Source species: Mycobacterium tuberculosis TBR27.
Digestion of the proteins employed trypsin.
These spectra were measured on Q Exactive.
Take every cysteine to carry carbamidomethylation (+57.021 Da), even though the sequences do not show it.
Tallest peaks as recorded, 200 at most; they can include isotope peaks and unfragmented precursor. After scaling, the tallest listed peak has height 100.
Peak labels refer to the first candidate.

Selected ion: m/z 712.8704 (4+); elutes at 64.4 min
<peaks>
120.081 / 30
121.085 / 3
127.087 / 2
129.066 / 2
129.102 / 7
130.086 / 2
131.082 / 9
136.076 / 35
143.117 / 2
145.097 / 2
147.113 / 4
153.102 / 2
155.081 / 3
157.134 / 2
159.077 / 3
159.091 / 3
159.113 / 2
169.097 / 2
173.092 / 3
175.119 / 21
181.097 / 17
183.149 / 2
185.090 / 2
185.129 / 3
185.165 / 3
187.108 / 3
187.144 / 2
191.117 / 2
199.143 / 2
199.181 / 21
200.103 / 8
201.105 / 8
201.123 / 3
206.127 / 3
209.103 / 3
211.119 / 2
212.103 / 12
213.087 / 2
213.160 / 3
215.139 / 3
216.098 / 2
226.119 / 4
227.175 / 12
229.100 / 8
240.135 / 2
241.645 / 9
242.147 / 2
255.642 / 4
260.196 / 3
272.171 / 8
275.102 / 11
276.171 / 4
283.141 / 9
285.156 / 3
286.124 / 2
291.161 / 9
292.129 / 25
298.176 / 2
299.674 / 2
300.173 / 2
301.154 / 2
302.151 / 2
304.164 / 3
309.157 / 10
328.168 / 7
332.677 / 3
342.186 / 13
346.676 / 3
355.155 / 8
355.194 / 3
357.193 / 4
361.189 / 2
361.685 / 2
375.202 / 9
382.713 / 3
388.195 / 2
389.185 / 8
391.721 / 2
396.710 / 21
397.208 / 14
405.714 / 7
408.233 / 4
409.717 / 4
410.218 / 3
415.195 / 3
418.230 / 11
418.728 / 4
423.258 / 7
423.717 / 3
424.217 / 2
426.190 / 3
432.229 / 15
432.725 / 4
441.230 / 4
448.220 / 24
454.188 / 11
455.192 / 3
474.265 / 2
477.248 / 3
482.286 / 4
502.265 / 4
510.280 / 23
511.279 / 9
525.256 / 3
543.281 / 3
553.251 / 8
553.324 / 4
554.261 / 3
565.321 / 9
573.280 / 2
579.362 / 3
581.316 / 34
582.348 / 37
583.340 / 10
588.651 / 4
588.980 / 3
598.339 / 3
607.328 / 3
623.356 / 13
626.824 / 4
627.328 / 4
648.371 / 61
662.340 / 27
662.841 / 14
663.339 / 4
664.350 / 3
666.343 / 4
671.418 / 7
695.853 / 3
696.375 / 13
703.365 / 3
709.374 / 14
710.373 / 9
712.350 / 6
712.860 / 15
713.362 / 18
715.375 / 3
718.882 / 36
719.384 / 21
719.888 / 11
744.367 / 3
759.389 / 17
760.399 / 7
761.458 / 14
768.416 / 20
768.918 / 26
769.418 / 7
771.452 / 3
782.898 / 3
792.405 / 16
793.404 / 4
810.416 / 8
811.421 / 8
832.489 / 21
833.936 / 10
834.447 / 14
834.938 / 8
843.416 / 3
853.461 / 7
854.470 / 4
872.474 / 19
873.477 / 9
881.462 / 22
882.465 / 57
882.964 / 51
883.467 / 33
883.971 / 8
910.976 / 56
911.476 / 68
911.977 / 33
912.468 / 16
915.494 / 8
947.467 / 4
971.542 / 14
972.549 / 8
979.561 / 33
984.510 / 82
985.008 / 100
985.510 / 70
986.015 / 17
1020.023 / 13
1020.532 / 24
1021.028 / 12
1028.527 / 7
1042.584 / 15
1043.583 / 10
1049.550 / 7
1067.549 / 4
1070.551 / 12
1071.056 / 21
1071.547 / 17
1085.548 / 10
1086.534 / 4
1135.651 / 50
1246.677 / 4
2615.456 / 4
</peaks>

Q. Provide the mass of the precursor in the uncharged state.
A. With 1.00728 as the proton mass, (m/z − 1.00728) × 4 = 2847.452 Da.

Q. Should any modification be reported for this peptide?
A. No modification to report.

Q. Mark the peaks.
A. 175.119 y1 +R; 130.086 y3(3+) +GR; 582.348 y5 +PP; 477.248 y8(2+) +QNE; 626.824 y11(2+) +AVE; 662.340 y12(2+) +A; 718.882 y13(2+) +L; 768.416 y14(2+) +V; 833.936 y15(2+) +M; 882.465 y16(2+) +P; 588.651 y16(3+); 910.976 y17(2+) +G; 984.510 y18(2+) +F; 1020.023 y19(2+) +A; 1070.551 y20(2+) +T; 342.186 b3 +ARN; 510.280 b5 +PA; 255.642 b5(2+); 581.316 b6 +A; 291.161 b6(2+); 709.374 b7 +Q; 355.194 b7(2+); 810.416 b8 +T; 405.714 b8(2+); 881.462 b9 +A; 441.230 b9(2+); 1028.527 b10 +F; 1085.548 b11 +G; 543.281 b11(2+); 834.447 b17(2+); 565.321 y5-17; 211.119 b2-17; 346.676 b7-17(2+); 792.405 b8-18; 396.710 b8-18(2+); 432.229 b9-18(2+); 432.725 b9-17(2+); 1067.549 b11-18; 482.286 a5; 553.324 a6; 853.461 a9; 127.087 int GP-28; 145.097 int TA-28; 155.081 int GP; 157.134 int LA-28; 169.097 int PA; 173.092 int TA; 185.129 int LA; 185.165 int VL-28; 200.103 int AQ; 201.105 int PM-28; 212.103 int NP; 213.160 int VL; 229.100 int PM; 240.135 int PAA; 242.147 int AAV; 283.141 int NPA; 286.124 int GPM; 301.154 int AQT; 302.151 int FGP; 328.168 int PMV; 408.233 int PPGR; 448.220 int QTAF; 120.081 imm(F); 121.085 imm(F) M+1; 397.208 b8-18(2+) M+1; 511.279 b5 M+1; 588.980 y16(3+) M+1; 627.328 y11(2+) M+1; 662.841 y12(2+) M+1; 663.339 y12(2+) M+2; 710.373 b7 M+1; 719.384 y13(2+) M+1; 719.888 y13(2+) M+2; 768.918 y14(2+) M+1; 769.418 y14(2+) M+2; 793.404 b8-18 M+1; 811.421 b8 M+1; 834.938 b17(2+) M+1; 854.470 a9 M+1; 882.964 y16(2+) M+1; 883.467 y16(2+) M+2; 883.971 y16(2+) M+3; 911.476 y17(2+) M+1; 911.977 y17(2+) M+2; 912.468 y17(2+) M+3; 985.008 y18(2+) M+1; 985.510 y18(2+) M+2; 986.015 y18(2+) M+3; 1020.532 y19(2+) M+1; 1021.028 y19(2+) M+2; 1071.056 y20(2+) M+1; 1071.547 y20(2+) M+2; 1086.534 b11 M+1

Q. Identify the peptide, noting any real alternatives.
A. ARNPAAQTAFGPMVLAAVEQNEPPGRR
Certainty: secure, 99%